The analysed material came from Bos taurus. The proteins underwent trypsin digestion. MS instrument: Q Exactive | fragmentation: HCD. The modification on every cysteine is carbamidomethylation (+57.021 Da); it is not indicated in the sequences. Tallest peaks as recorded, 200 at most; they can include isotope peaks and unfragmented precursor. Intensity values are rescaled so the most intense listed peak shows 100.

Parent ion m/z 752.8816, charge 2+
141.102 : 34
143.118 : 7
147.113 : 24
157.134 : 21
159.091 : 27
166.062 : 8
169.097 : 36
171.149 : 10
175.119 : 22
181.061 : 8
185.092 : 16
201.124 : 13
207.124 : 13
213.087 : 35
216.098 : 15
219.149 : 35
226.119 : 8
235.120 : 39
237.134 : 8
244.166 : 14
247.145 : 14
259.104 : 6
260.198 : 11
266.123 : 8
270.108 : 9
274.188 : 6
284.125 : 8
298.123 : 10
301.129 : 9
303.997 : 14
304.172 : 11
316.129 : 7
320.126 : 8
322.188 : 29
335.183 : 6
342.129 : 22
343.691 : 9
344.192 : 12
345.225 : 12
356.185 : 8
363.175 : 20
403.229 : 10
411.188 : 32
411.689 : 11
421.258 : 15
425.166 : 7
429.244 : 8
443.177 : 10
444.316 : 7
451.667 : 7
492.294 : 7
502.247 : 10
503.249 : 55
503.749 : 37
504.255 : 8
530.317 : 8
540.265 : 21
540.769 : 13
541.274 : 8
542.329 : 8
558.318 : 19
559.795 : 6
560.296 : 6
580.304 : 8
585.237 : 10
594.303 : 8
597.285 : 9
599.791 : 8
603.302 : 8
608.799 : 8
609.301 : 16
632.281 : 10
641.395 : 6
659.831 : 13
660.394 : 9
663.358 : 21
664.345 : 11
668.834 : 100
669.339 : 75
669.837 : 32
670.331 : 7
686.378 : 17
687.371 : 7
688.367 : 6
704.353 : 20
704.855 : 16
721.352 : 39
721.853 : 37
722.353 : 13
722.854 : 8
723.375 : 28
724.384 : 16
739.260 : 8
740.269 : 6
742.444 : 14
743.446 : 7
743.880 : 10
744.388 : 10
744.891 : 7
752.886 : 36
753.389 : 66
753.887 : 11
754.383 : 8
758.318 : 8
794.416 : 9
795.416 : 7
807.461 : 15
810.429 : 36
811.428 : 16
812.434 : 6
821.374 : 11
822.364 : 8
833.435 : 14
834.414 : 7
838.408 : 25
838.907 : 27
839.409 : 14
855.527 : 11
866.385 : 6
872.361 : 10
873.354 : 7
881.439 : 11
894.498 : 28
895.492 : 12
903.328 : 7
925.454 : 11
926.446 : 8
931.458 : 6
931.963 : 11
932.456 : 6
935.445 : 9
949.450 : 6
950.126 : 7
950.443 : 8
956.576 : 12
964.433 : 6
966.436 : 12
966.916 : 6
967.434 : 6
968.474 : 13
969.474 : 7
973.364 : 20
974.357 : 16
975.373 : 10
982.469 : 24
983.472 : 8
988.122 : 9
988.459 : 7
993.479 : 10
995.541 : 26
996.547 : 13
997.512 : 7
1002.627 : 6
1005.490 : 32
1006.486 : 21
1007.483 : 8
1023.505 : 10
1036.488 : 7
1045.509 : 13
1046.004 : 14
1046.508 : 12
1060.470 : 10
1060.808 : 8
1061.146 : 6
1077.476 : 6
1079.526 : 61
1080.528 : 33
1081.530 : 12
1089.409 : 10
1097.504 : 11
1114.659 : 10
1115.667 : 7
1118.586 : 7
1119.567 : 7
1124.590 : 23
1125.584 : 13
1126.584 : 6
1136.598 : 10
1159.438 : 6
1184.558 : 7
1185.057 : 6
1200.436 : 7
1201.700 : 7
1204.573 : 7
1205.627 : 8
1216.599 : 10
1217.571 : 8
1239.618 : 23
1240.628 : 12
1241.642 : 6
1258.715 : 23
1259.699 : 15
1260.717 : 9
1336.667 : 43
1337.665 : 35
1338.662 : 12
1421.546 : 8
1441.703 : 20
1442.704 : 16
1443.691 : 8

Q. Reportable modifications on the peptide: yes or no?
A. Negative.

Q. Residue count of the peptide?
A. 14 residues.

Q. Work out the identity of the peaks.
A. 147.113 (y1 +K); 260.198 (y2 +L); 444.316 (y4 +AL); 660.394 (y6 +SE); 807.461 (y7 +F); 894.498 (y8 +S); 995.541 (y9 +T); 1124.590 (y10 +E); 1239.618 (y11 +D); 1336.667 (y12 +P); 668.834 (y12^2); 704.353 (y13^2 +A); 169.097 (b2 +PA); 659.831 (y12-18^2); 141.102 (a2); 743.880 (p-18^2); 752.886 (p^2); 284.125 (int. APD); 342.129 (int. PDE); 443.177 (int. PDET); 669.339 (y12^2+i); 669.837 (y12^2+2i); 704.855 (y13^2+i); 744.388 (p-18^2+i); 744.891 (p-18^2+2i); 753.389 (p^2+i); 753.887 (p^2+2i); 754.383 (p^2+3i); 996.547 (y9+i); 1125.584 (y10+i); 1126.584 (y10+2i); 1240.628 (y11+i); 1337.665 (y12+i); 1338.662 (y12+2i)

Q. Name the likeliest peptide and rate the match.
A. PAPDETSFSEALLK
Match confidence: 0.99

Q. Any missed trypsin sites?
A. None were missed.

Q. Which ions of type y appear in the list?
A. y1, y2, y4, y6, y7, y8, y9, y10, y11, y12 and y13.

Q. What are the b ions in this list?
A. b2.